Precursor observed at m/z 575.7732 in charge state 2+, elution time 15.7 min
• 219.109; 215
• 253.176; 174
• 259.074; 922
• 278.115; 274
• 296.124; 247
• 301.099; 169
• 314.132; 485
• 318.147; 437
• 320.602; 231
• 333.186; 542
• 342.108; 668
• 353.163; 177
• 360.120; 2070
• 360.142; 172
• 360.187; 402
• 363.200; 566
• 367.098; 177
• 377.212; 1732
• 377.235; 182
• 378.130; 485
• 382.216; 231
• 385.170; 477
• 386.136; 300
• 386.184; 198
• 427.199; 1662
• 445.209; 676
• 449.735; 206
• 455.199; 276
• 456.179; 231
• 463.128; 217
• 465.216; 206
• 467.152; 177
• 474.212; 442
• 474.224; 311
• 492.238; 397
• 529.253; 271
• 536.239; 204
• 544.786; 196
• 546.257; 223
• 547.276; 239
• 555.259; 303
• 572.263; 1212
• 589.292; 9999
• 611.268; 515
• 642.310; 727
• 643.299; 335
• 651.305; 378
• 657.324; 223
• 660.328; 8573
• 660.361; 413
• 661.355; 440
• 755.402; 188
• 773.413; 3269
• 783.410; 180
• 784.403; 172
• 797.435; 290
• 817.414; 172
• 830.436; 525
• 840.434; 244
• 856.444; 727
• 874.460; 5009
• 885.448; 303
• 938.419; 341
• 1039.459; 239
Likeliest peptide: EM[Oxidation]TIAPDTTR - 99%
Modified residues: oxidation on M2
Formula: C46H79N13O19S
Calculated monoisotopic mass: 1149.5336 Da
Mass error: -1.5 ppm
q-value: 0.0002
Peak annotations: 589.29 y(5); 660.33 y(6); 874.46 y(8); 773.41 y(7); 360.12 b(3)-H2O; 377.21 y(3); 572.26 y(5)-NH3; 259.07 b(2)-H2O; 856.44 y(8)-H2O; 314.13 b(3)-CH4SO; 378.13 b(3); 385.17 int(APDT); 360.19 y(3)-NH3; 492.24 y(4); 643.30 y(6)-NH3; 474.22 y(4)-H2O; 755.40 y(7)-H2O

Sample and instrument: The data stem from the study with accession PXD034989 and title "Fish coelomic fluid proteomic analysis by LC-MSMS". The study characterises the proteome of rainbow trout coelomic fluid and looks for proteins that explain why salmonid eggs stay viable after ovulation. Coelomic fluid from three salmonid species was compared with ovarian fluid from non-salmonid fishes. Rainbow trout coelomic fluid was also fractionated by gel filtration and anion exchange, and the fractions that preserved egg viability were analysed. The proteins underwent trypsin digestion. Instrument: timsTOF Pro.